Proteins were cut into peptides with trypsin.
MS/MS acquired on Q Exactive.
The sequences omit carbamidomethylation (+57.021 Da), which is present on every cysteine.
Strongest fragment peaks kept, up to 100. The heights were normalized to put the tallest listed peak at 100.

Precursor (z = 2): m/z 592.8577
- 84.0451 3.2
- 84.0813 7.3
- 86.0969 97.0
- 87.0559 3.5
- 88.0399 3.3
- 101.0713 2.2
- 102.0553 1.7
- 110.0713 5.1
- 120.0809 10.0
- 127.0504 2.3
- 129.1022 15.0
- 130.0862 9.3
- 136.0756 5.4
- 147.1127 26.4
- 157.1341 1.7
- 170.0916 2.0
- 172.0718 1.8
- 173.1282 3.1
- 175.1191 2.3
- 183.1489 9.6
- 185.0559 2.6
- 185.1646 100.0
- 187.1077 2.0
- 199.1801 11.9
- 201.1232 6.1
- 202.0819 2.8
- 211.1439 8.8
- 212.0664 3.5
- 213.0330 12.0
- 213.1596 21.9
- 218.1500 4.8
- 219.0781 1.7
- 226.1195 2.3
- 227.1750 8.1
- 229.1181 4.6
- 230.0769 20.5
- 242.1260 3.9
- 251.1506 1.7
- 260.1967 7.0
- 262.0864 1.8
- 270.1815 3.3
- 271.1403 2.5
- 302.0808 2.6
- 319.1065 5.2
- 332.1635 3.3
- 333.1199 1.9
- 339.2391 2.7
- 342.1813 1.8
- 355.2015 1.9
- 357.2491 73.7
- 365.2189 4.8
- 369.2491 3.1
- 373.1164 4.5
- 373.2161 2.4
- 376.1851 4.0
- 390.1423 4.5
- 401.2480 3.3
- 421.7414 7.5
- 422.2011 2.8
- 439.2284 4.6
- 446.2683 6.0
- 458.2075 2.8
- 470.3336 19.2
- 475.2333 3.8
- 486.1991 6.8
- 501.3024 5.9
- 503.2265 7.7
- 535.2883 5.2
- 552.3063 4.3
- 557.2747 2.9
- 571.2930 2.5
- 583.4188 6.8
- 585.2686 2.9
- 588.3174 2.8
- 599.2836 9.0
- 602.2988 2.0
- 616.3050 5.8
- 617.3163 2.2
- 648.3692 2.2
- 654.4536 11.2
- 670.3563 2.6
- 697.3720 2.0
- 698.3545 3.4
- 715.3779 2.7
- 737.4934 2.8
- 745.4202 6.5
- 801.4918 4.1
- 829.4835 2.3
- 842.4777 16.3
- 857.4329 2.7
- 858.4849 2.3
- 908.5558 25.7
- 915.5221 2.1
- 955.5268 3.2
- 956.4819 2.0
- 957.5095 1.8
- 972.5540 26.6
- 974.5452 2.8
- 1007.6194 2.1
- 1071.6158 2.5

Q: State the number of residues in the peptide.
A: Its length is 11 residues.

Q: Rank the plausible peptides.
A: LVGNM[Oxidation]ALLPLK
Probability: 99%

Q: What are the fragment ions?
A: Imm-K-NH3 84.0813; Imm-L/I 86.0969; Imm-N 87.0559; y1-H2O 129.1022; y1-NH3 130.0862; y1 147.1127; internal GN 172.0718; internal LP-CO 183.1489; a2 185.1646; internal LL-CO 199.1801; internal LP 211.1439; b2 213.1596; internal M[Oxidation]A 219.0781; internal LL 227.1750; y2 260.1967; internal NM[Oxidation] 262.0864; b3 270.1815; internal VGN 271.1403; internal GNM[Oxidation] 319.1065; internal M[Oxidation]AL 332.1635; internal NM[Oxidation]A 333.1199; y3-H2O 339.2391; y3 357.2491; y7-CH4SO^2+ 369.2491; internal GNM[Oxidation]A 390.1423; y7^2+ 401.2480; y4 470.3336; y5 583.4188; b6-NH3 585.2686; b6 602.2988; y6 654.4536; b7-H2O 697.3720; b7-NH3 698.3545; b7 715.3779; y7-CH4SO 737.4934; y7 801.4918; y9-CH4SO 908.5558; y9-NH3 955.5268; y9 972.5540; y10-CH4SO 1007.6194; y10 1071.6158
Looks chimeric with: DNLPPFPASVK (2+, m/z 592.82): b2 230.0769; y5 501.3024; y6 648.3692; y7 745.4202; y8 842.4777